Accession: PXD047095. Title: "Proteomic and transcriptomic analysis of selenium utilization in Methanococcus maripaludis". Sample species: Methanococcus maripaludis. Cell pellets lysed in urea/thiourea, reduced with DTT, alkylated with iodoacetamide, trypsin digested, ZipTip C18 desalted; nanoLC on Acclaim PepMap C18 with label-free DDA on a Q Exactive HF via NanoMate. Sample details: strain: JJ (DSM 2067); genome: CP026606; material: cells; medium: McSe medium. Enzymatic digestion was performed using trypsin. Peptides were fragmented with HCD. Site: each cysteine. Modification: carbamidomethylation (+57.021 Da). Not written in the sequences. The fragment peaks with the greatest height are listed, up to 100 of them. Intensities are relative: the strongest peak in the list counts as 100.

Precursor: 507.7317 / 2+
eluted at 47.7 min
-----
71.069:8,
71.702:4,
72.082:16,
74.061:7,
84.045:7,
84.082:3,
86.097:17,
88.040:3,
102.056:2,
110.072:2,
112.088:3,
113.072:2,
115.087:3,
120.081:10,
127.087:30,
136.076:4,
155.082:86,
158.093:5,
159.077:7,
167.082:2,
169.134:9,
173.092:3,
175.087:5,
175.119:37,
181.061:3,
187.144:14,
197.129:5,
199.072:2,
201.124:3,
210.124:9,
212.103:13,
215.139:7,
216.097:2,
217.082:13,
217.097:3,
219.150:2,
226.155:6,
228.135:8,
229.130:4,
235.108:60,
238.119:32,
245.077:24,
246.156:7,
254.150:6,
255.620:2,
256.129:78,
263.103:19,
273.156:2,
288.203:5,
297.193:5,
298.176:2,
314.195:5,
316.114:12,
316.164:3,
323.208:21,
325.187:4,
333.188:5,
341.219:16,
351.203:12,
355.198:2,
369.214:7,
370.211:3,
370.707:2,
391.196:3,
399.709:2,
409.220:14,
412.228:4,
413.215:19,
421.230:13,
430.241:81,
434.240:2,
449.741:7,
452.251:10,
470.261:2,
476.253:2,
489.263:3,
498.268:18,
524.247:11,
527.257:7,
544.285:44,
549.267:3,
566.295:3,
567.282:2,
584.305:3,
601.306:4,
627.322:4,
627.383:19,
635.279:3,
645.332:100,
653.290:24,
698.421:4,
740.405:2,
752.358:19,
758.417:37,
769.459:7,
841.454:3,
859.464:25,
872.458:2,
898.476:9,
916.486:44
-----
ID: DFVEDYAR
Confidence: probable
Alternatives: none found
Elemental formula: C45H63N11O16
Calculated monoisotopic mass: 1013.4454 Da
Matched intensity: 20%
Order taken from the database: D1-F2
Ions assigned:
- 72.082: imm V
- 84.045: imm E-H2O
- 88.040: a1
- 102.056: imm E
- 112.088: imm R-NH3
- 120.081: imm F
- 136.076: imm Y
- 158.093: y1-NH3
- 175.119: y1
- 229.130: y2-NH3
- 235.108: a2
- 246.156: y2
- 263.103: b2
- 409.220: y3
- 524.247: y4
- 635.279: y5-H2O
- 653.290: y5
- 752.358: y6